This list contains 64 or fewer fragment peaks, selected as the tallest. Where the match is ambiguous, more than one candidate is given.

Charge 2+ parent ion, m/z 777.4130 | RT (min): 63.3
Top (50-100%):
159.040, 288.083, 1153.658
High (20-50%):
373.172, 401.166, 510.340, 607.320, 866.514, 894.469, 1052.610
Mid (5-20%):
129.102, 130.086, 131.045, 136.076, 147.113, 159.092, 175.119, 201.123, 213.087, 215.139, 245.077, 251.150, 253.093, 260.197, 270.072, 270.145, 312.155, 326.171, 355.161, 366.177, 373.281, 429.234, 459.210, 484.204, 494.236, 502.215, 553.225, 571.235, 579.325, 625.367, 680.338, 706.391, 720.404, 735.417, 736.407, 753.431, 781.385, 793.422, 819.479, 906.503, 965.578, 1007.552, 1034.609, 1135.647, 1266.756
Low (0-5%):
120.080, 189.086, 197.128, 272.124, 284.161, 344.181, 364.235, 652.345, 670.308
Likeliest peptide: (+43.01)-DEITSVLQDHLIK
How sure: 99%
Formula: C67H112N18O24 | Calculated monoisotopic mass: 1552.8097 Da | Precursor error: +1.1 ppm | Bond coverage: 12 of 12 | Protein match: E3 ubiquitin-protein ligase listerin (LTN1, O94822) | Species: Homo sapiens | Observed mass: 1552.811 Da
Peak identities: 129.102 [y1-H2O], 130.086 [y1-NH3], 131.045 [a1], 147.113 [y1], 159.040 [b1], 189.086 [internal TS], 197.128 [internal IT-H2O], 215.139 [internal IT], 251.150 [internal HL], 253.093 [internal DH], 260.197 [y2], 270.072 [b2-H2O], 288.083 [b2], 326.171 [internal EIT-H2O], 344.181 [internal EIT], 364.235 [internal HLI], 366.177 [internal DHL], 373.172 [a3], 373.281 [y3], 401.166 [b3], 484.204 [b4-H2O], 494.236 [internal LQDH], 502.215 [b4], 510.340 [y4], 571.235 [b5-H2O], 625.367 [y5], 670.308 [b6-H2O], 735.417 [y6-H2O], 736.407 [y6-NH3], 753.431 [y6], 866.514 [y7], 965.578 [y8], 1034.609 [y9-H2O], 1052.610 [y9], 1135.647 [y10-H2O], 1153.658 [y10]

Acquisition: Source organism: Homo sapiens. The digest was prepared with trypsin. The data were collected using HCD fragmentation.